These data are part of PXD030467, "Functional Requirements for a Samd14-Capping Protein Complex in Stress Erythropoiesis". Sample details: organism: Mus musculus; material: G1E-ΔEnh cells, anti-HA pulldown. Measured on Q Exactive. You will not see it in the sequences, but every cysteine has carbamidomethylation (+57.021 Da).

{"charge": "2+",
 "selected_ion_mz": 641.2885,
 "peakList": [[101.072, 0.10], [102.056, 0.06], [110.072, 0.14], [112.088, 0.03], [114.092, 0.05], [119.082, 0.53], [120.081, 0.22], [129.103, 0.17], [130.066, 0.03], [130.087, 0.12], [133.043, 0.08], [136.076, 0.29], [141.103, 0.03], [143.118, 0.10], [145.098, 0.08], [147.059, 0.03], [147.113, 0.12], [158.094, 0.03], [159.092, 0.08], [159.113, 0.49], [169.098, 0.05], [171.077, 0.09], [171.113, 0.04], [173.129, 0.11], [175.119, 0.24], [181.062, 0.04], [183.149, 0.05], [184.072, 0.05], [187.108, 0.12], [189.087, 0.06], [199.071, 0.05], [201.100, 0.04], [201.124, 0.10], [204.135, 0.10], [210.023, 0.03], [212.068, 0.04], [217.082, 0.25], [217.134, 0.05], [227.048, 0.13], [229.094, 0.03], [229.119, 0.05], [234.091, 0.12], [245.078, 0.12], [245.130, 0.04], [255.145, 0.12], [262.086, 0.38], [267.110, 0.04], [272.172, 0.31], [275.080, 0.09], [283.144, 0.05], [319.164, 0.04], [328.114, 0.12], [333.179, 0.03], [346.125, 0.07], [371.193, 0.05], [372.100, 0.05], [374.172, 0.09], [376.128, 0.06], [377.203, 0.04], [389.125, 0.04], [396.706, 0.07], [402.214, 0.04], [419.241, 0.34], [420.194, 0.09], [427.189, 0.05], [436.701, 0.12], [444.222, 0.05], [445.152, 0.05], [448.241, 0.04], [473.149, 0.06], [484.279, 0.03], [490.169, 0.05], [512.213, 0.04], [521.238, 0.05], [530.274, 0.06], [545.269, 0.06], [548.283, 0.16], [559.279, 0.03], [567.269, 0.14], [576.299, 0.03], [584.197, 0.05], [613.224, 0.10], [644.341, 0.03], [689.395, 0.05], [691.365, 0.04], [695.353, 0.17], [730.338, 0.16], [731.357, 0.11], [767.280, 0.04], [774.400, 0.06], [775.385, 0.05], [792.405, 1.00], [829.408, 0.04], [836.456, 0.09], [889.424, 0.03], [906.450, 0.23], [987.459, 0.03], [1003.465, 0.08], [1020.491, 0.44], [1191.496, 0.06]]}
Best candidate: TCNNPFEFPR
Est. probability: 99%
Alternative assignments: none
Calculated monoisotopic mass: 1280.5608 Da
Precursor error: +1.3 ppm
Explained intensity: 43%
Cleavages seen: 8 of 9
Peak assignments:
m/z 102.056: imm. E
m/z 112.088: imm. R-NH3
m/z 120.081: imm. F
m/z 133.043: imm. C(cam)
m/z 158.094: y1-NH3+
m/z 175.119: y1+
m/z 234.091: a2+
m/z 255.145: y2-NH3+
m/z 262.086: b2+
m/z 272.172: y2+
m/z 374.172: int(PFE)
m/z 376.128: b3+
m/z 389.125: int(CNN)
m/z 396.706: y6++
m/z 402.214: y3-NH3+
m/z 419.241: y3+
m/z 473.149: b4-NH3+
m/z 490.169: b4+
m/z 521.238: int(PFEF)
m/z 530.274: y4-H2O+
m/z 548.283: y4+
m/z 695.353: y5+
m/z 774.400: y6-H2O+
m/z 775.385: y6-NH3+
m/z 792.405: y6+
m/z 889.424: y7-NH3+
m/z 906.450: y7+
m/z 1003.465: y8-NH3+
m/z 1020.491: y8+